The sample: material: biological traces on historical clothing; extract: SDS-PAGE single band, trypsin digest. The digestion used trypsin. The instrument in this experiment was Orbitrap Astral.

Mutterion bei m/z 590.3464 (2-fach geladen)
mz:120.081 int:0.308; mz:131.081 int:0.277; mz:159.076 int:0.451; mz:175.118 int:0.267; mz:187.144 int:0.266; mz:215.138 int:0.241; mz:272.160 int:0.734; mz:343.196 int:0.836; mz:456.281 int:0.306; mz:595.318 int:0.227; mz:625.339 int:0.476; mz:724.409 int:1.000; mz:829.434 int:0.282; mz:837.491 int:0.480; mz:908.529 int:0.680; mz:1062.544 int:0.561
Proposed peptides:
  SALALVELAHR (99%)
Elemental formula: C52H90N16O15 | Calculated mass: 1178.6772 Da | Precursor error: +0.9 ppm | Explained intensity: 75% | Bonds covered: 6 of 10 | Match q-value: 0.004 | Order taken from the database: S1-A2, E7-H10
Assigned peaks:
mz:120.081 int:0.308 [n/a]; mz:131.081 int:0.277 [a2]; mz:159.076 int:0.451 [b2]; mz:175.118 int:0.267 [y1]; mz:187.144 int:0.266 [n/a]; mz:215.138 int:0.241 [n/a]; mz:272.160 int:0.734 [b3]; mz:343.196 int:0.836 [b4]; mz:456.281 int:0.306 [b5]; mz:595.318 int:0.227 [n/a]; mz:625.339 int:0.476 [y5]; mz:724.409 int:1.000 [y6]; mz:829.434 int:0.282 [n/a]; mz:837.491 int:0.480 [y7]; mz:908.529 int:0.680 [y8]; mz:1062.544 int:0.561 [n/a]